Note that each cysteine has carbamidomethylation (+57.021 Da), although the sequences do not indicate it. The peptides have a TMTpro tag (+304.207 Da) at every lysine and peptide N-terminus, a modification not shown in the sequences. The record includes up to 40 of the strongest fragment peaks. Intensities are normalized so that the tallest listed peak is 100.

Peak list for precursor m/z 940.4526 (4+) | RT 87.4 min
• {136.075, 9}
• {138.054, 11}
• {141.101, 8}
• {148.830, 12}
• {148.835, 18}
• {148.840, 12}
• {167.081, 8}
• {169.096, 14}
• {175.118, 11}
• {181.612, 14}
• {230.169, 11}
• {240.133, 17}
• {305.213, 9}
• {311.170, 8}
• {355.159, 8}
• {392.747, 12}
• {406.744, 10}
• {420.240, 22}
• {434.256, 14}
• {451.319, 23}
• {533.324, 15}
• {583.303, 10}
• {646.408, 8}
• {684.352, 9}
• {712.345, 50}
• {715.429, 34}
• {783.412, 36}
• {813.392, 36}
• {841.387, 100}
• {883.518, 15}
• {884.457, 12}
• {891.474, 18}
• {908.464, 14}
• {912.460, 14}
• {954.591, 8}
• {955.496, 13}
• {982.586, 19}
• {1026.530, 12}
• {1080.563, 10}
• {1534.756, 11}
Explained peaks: {"y1": 175.118, "y6": 783.412, "y7": 884.457, "y8": 955.496, "y9": 1026.530, "y14": 1534.756, "b1": 434.256, "b2": 533.324, "b3": 646.408, "b7": 1080.563, "b4-H3PO4": 715.429, "b6-H3PO4": 883.518, "b7-H3PO4": 982.586, "internal PAA": 240.133, "internal PAAA": 311.170, "internal PEQ": 355.159, "whole tag": 305.213}
Candidate: EVLS[Phospho]PAVPAAAPSSSMSEEPGPEQAATPPVWER - 90%
Elemental formula: C155[13C]7H254N39[15N]2O57PS; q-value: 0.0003; Protein: Zinc finger protein 414 (ZNF414, Q96IQ9); Protein positions: 26-58; Species: Homo sapiens; Order taken from the database: S4-V7, P8-E19, P20-Q24, P28-E32

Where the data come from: Taxonomy: Homo sapiens. The study asks how inhibition of Aurora kinase B with barasertib changes protein phosphorylation in wild-type and Cdh1 mutant RPE1 cells. Conditions were multiplexed with TMT16 labelling, and phosphopeptides were enriched and analysed; both runs hold the pooled labelled mix. Sample conditions: strain: RPE1; material: cells; tmt mix: wild type and Cdh1 mutant, barasertib and untreated. Peptides were generated by digestion with trypsin. The measurements used Orbitrap Eclipse as the mass spectrometer and HCD for fragmentation.